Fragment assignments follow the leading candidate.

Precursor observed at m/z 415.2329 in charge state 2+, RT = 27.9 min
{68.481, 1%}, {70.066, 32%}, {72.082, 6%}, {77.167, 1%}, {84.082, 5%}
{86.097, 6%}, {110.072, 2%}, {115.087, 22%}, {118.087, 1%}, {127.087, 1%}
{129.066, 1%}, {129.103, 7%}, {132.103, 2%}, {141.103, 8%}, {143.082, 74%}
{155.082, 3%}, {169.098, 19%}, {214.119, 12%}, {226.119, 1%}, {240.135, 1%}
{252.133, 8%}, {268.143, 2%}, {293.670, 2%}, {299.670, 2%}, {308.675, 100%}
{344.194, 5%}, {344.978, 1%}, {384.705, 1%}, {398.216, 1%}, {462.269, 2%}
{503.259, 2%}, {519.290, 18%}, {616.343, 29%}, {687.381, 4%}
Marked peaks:
m/z 308.675: y6^2
m/z 143.082: b2
m/z 70.066: Imm-P
m/z 616.343: y6
m/z 115.087: a2
m/z 169.098: int AP
m/z 519.290: y5
m/z 214.119: b3
m/z 141.103: int AP-CO
m/z 86.097: Imm-L/I
m/z 344.194: y7^2
m/z 687.381: y7
m/z 155.082: int PG
m/z 462.269: y4
m/z 299.670: y6-H2O^2
m/z 132.103: y1
m/z 398.216: int PGSR
m/z 240.135: int AAP
m/z 127.087: int PG-CO
m/z 226.119: int APG
Top hit: AAAPGSRSL
Confidence: very strong, 99%
Explained intensity: 89%; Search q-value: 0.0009

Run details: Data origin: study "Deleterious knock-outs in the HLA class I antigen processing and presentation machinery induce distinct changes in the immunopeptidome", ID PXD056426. The analysed material came from Homo sapiens. Experimental condition: strain: HAP1; material: cultured cells; extract: HLA class I immunopeptides (W6/32 immunoprecipitation). These peptides were analyzed without prior protease digestion. The fragmentation method was HCD, and the measurements were made on Q Exactive HF.